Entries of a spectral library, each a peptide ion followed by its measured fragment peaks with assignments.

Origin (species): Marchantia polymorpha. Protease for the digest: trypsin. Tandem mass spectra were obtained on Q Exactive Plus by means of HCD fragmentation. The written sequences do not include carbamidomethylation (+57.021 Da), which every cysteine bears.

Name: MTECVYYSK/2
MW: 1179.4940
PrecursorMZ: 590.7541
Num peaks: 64
102.055 12 imm(E)
104.053 100 imm(M)
112.076 8
120.081 10
129.066 5
129.102 17 y1-H2O
130.086 11 y1-NH3
133.043 8 imm(C(cam))
136.075 16 imm(Y)
147.112 25 y1
160.079 93
171.076 5
175.119 7
185.092 5
185.164 8
187.107 16
203.102 16 int TE-CO
205.100 69 a2
213.086 8 int TE-H2O
215.084 31 b2-H2O
216.097 5
216.134 8 y2-H2O
228.134 9
231.096 16 int TE
233.095 40 b2
234.144 46 y2
244.166 6
249.123 15
260.106 11 int CV
272.070 8 int EC-H2O
290.080 10 int EC
318.144 5
343.164 11
344.125 13 b3-H2O
364.150 11
371.137 14 int ECV-H2O
389.148 13 int ECV
391.123 7
397.207 48 y3
398.206 10
399.185 7
423.169 14 int CVY
426.196 11
444.206 14
460.182 6
478.192 10
490.190 6
534.202 5
548.291 7
548.790 7
552.209 6 int ECVY
560.272 53 y4
563.281 5
573.266 14
581.748 7 prec-H2O^2
653.257 5
659.338 25 y5
819.369 56 y6
930.398 12 y7-H2O
948.411 60 y7
968.440 6
1031.444 6 y8-H2O
1049.459 56 y8
1059.450 6
Estimated confidence: secure, 99%

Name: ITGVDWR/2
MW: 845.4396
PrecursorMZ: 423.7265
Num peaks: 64
120.080 3
125.107 1
129.102 4
130.065 1
132.080 2
138.091 1
141.102 5
142.122 13
152.106 2
156.101 3
158.092 3 y1-NH3
159.078 3 int TG
159.091 15 imm(W)
169.133 4
170.623 1
171.112 2
173.128 4
175.119 20 y1
183.112 5
184.097 2
187.143 30 a2
197.128 2 b2-H2O
201.123 100
215.138 15 b2
216.112 3
229.118 13
244.107 3
254.149 3 b3-H2O
266.820 1
266.845 2
269.122 2
272.628 2
286.139 2
287.135 4
302.112 2 int DW
304.160 4
315.144 2
340.163 1
344.172 5 y2-NH3
348.503 1
358.171 3
361.197 64 y2
361.243 2
371.187 4
375.197 20
406.196 1
459.197 2 y3-NH3
474.054 1
474.570 1
476.224 8 y3
494.275 1
561.277 11
575.292 4 y4
601.270 2
618.297 87
618.402 2
632.313 52 y5
645.387 1
689.323 2
715.352 1 y6-H2O
733.359 48 y6
733.490 2
741.366 2
743.341 3
Estimated confidence: secure, 99%

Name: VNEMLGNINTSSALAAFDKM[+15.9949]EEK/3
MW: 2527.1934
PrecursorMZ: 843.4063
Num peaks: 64
104.053 10 imm(M)
120.081 28 imm(F)
129.102 11 y1-H2O
136.075 29
147.112 12 y1
169.097 11
172.071 7 int GN
178.052 8
186.123 11 a2
197.091 18 b2-NH3
210.024 18
214.118 70 b2
216.097 10 int NT
226.081 7 int NE-H2O
227.102 9
244.092 33 int NE
261.089 9 int EM
276.155 9 y2
283.143 38
311.139 14
326.133 18 b3-NH3
343.160 95 b3
375.132 28 int NEM
381.175 22
457.174 10 b4-NH3
474.200 20 b4
488.218 14 int NEML
552.232 8 y4
587.283 9 b5
680.327 13 y5
707.804 28
737.425 7
738.417 8
772.368 10 y14^2
795.353 9 y6
825.395 7
829.386 33 y15^2
834.413 9
851.509 8
885.930 19 y16^2
939.466 20 y18-CH4SO^2
942.417 11 y7
942.951 16 y17^2
962.950 11 y18-NH3^2
971.462 100 y18^2
996.013 12
996.502 10
1013.447 17
1019.496 8 y19-NH3^2
1020.489 10
1028.005 55 y19^2
1061.523 8 y20-CH4SO^2
1075.418 9
1084.496 23 y9
1093.521 25 y20^2
1158.049 13 y21^2
1197.579 12 y10
1268.624 7 y11
1273.648 7
1274.643 11
1355.640 9 y12
1374.685 11
1375.690 23
1442.668 9 y13
Estimated confidence: secure, 99%

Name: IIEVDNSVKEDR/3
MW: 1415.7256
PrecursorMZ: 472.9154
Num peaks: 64
102.055 6 imm(E)
110.071 4
112.087 3 imm(R-NH3)
120.081 6
129.102 16
130.086 5
136.075 13
143.117 21
147.112 8
158.092 3 y1-NH3
171.112 7
171.149 7
173.128 5
175.118 53 y1
182.128 3
183.112 19
199.143 7
199.180 100 a2
200.139 7
201.123 42 int EV-CO
211.107 12 int EV-H2O
215.138 14 int IE-CO
227.102 3
227.175 20 b2
228.135 3
229.116 5 int EV
230.076 5 int DN
243.133 18 int IE
254.160 4
257.160 8
276.165 4
290.145 23 y2
310.176 3
326.135 5
360.194 5
367.196 5 y6^2
367.245 12
415.702 7 y7-NH3^2
419.187 17 y3
424.215 28 y7^2
455.300 5
481.729 26 y8^2
509.201 3
520.239 4
522.256 4 y9-H2O^2
527.205 6
531.263 33 y9^2
547.282 25 y4
577.772 5
578.268 8
586.778 51 y10-H2O^2
593.344 4
595.784 73 y10^2
634.302 3
646.351 14 y5
652.325 27 y11^2
719.381 13
733.381 18 y6
830.400 4 y7-NH3
847.424 15 y7
945.422 10 y8-NH3
962.450 33 y8
1044.493 3 y9-NH3
1061.518 10 y9
Estimated confidence: secure, 99%